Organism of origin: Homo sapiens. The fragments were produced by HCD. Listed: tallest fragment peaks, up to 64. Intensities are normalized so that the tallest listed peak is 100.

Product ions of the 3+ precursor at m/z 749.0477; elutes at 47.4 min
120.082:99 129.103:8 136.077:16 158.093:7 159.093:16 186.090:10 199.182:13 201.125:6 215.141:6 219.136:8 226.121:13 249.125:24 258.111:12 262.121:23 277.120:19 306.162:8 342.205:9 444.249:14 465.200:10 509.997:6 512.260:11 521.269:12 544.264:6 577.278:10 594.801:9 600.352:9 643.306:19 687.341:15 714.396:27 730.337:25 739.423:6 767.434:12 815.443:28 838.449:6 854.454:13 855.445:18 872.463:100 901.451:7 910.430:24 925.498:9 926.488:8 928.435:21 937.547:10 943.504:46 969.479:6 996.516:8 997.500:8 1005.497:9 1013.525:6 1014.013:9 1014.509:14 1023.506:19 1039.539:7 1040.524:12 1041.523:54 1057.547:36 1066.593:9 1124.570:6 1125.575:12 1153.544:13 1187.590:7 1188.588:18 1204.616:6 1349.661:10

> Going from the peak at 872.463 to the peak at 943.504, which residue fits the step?
Gap of 71.041 observed, consistent with residue mass 71.037 for alanine (A).

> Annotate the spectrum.
219.136 = y2 +LS; 444.249 = y4 +PQ; 600.352 = y5 +R; 714.396 = y6 +N; 815.443 = y7 +T; 872.463 = y8 +G; 943.504 = y9 +A; 1057.547 = y10 +N; 1204.616 = y11 +F; 643.306 = b5; 730.337 = b6 +S; 928.435 = b8 +PT; 1041.523 = b9 +L; 521.269 = b9++; 1188.588 = b10 +F; 594.801 = b10++; 687.341 = b12++ +NA; 901.451 = b16++; 1014.013 = b18++ +PQ; 201.125 = y2-H2O; 854.454 = y8-H2O; 855.445 = y8-NH3; 925.498 = y9-H2O; 1039.539 = y10-H2O; 1040.524 = y10-NH3; 1187.590 = y11-NH3; 910.430 = b8-H2O; 1023.506 = b9-H2O; 512.260 = b9-H2O++; 1005.497 = b18-NH3++; 306.162 = a2; 1013.525 = a9; 158.093 = internal-NA-CO; 186.090 = internal-NA; 215.141 = internal-TL; 226.121 = internal-PQ; 249.125 = internal-FT; 262.121 = internal-FN; 120.082 = F immonium; 159.093 = W immonium; 1014.509 = b18++ 13C

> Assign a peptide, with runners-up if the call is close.
WFTHASPTLFNAGTNRPQLS [99%]

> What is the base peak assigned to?
m/z 872.463 is y8: the last 8 residues (GTNRPQLS), charge 1+.

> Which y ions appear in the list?
y2, y4, y5, y6, y7, y8, y9, y10 and y11.